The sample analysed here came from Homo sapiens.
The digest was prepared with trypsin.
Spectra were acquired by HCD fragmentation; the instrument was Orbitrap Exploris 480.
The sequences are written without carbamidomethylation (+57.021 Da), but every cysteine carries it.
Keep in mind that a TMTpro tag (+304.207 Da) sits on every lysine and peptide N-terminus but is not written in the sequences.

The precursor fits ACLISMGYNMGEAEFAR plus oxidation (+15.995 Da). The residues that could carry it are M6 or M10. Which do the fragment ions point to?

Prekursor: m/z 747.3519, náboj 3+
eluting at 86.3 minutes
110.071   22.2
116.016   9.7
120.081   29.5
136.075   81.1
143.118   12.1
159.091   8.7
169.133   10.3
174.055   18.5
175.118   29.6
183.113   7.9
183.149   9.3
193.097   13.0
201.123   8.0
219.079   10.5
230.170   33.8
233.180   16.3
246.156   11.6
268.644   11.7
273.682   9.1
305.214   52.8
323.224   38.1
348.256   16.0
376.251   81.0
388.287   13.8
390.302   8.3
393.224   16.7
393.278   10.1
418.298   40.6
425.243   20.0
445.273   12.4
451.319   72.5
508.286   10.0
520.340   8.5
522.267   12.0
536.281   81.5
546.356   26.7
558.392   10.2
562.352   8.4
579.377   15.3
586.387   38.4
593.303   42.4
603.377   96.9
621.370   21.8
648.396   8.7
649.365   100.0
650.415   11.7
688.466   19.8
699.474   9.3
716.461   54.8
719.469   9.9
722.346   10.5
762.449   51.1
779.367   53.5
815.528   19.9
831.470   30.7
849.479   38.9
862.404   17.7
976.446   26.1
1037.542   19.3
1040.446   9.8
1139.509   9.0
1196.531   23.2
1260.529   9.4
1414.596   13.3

The modification lies on M10, hence ACLISMGYNM[+15.9949]GEAEFAR. For b7+ at 1037.542, y9+ at 1040.446 and y11+ at 1260.529, M10 gives a match and placement on M6 gives none.

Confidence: confident, 99%
Assignments:
120.08  immonium F
136.08  immonium Y
175.12  y1+
183.11  int. IS-H2O
201.12  int. IS
219.08  int. SM
246.16  y2+
305.21  cleaved tag
348.26  a1+
376.25  b1+
393.22  y3+
508.29  a2+
522.27  y4+
536.28  b2+
593.30  y5+
621.37  a3+
649.37  b3+
722.35  y6+
762.45  b4+
779.37  y7+
831.47  b5-H2O+
849.48  b5+
862.40  y8-CH4SO+
976.45  y9-CH4SO+
1037.54  b7+
1040.45  y9+
1139.51  y10-CH4SO+
1196.53  y11-CH4SO+
1260.53  y11+
1414.60  y13-CH4SO+